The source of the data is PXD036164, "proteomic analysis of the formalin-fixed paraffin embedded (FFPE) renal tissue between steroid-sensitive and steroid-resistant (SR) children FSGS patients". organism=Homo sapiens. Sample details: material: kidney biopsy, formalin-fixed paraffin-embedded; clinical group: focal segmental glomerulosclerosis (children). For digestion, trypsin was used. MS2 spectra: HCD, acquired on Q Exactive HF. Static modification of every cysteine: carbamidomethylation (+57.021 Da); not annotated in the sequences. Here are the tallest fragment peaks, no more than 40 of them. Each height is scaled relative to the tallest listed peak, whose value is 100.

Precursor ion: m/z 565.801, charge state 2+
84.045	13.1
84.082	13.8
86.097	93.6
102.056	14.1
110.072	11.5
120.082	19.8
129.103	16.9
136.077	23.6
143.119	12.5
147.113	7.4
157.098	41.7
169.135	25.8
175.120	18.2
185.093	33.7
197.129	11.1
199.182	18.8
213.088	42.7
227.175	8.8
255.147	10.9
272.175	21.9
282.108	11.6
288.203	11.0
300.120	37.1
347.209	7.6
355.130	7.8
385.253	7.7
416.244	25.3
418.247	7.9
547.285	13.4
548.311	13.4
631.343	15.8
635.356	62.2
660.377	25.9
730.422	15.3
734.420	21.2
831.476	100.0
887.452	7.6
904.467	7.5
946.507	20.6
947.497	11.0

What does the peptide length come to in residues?
It contains 10 residues.

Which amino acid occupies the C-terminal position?
The residue is arginine (R).

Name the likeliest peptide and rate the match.
  SPDPVSYIPR, 99%

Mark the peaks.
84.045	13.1 [unassigned]
84.082	13.8 [unassigned]
86.097	93.6 [Imm-L/I]
102.056	14.1 [unassigned]
110.072	11.5 [unassigned]
120.082	19.8 [unassigned]
129.103	16.9 [unassigned]
136.077	23.6 [Imm-Y]
143.119	12.5 [unassigned]
147.113	7.4 [unassigned]
157.098	41.7 [a2+]
169.135	25.8 [int PV-CO]
175.120	18.2 [y1+]
185.093	33.7 [b2+]
197.129	11.1 [int PV]
199.182	18.8 [unassigned]
213.088	42.7 [int PD]
227.175	8.8 [unassigned]
255.147	10.9 [y2-NH3+]
272.175	21.9 [y2+]
282.108	11.6 [b3-H2O+]
288.203	11.0 [unassigned]
300.120	37.1 [b3+]
347.209	7.6 [unassigned]
355.130	7.8 [unassigned]
385.253	7.7 [y3+]
416.244	25.3 [y7++]
418.247	7.9 [unassigned]
547.285	13.4 [unassigned]
548.311	13.4 [y4+]
631.343	15.8 [unassigned]
635.356	62.2 [y5+]
660.377	25.9 [unassigned]
730.422	15.3 [unassigned]
734.420	21.2 [y6+]
831.476	100.0 [y7+]
887.452	7.6 [unassigned]
904.467	7.5 [unassigned]
946.507	20.6 [y8+]
947.497	11.0 [unassigned]

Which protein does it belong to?
UDP-glucuronosyltransferase 1A6 (UGT1A6, P19224), residues 185 to 194.

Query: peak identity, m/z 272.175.
Ion y2+ is the peak at m/z 272.175: the last 2 residues (PR), charge 1+.

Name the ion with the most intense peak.
m/z 831.476 corresponds to y7+, i.e. the last 7 residues (PVSYIPR), charge 1+.

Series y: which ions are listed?
y1, y2, y3, y4, y5, y6, y7 and y8.